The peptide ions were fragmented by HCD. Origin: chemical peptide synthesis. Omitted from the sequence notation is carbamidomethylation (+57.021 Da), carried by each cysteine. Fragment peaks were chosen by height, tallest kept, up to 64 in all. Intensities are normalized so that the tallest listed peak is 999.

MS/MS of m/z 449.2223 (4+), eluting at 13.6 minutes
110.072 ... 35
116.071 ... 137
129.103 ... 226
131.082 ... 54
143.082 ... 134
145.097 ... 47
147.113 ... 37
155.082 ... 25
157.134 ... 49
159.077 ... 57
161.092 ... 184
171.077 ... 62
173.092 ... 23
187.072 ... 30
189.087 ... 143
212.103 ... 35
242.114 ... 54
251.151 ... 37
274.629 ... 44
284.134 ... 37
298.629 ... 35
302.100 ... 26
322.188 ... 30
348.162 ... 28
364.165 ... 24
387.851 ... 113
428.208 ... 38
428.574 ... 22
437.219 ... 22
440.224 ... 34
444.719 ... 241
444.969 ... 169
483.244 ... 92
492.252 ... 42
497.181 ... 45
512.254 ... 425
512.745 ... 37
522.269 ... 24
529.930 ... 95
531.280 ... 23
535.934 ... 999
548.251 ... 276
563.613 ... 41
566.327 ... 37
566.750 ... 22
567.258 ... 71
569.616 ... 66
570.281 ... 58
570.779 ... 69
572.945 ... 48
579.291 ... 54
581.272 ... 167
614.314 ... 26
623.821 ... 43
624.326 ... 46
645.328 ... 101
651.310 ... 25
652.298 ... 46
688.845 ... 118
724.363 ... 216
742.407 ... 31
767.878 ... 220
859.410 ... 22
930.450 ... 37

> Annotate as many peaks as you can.
147.113 -> y_1+, 364.165 -> y_3+, 548.251 -> y_5+, 274.629 -> y_5++, 645.328 -> y_11++, 688.845 -> y_12++, 724.363 -> y_13++, 483.244 -> y_13+++, 767.878 -> y_14++, 512.254 -> y_14+++, 535.934 -> y_15+++, 569.616 -> y_16+++, 189.087 -> b_2+, 623.821 -> b_12++, 129.103 -> y_1-H2O+, 171.077 -> b_2-H2O+, 242.114 -> b_3-H2O+, 161.092 -> a_2+, 444.719 -> precursor-H2O++++, 444.969 -> precursor-NH3++++, 131.082 -> int(AS-CO), 145.097 -> int(TA-CO), 155.082 -> int(TA-H2O), 159.077 -> int(AS), 173.092 -> int(TA), 742.407 -> int(PRSCLK), 624.326 -> b_12++ iso1

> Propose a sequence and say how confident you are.
STASASPRSCLKPSCGK (99%)

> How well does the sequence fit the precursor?
The calculated m/z is 449.2213, so the error is +2.3 ppm.

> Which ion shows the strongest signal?
Assignment for m/z 535.934: y_15+++, i.e. the last 15 residues (ASASPRSCLKPSCGK), charge 3+.